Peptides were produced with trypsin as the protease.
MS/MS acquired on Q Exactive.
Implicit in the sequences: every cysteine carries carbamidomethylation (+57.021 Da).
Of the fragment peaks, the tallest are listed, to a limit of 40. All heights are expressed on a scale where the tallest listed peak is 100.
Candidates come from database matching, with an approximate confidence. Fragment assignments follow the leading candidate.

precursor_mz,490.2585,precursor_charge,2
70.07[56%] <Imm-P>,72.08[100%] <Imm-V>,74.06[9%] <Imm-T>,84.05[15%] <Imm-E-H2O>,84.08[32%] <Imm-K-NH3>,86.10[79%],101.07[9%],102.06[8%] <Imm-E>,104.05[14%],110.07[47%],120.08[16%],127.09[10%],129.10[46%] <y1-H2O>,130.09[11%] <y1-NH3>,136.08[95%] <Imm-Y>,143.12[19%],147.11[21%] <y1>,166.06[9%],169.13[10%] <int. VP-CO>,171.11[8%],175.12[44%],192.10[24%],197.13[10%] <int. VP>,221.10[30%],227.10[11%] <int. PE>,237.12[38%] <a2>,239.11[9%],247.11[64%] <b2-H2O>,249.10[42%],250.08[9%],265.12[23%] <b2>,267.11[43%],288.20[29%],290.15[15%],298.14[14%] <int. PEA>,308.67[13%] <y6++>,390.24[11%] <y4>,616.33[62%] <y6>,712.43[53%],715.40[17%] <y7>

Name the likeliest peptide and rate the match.
1. YTVPEATAK, secure, 99%

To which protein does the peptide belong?
S-adenosylmethionine:tRNA ribosyltransferase-isomerase (queA, Q1D3B3), residues 257 to 265.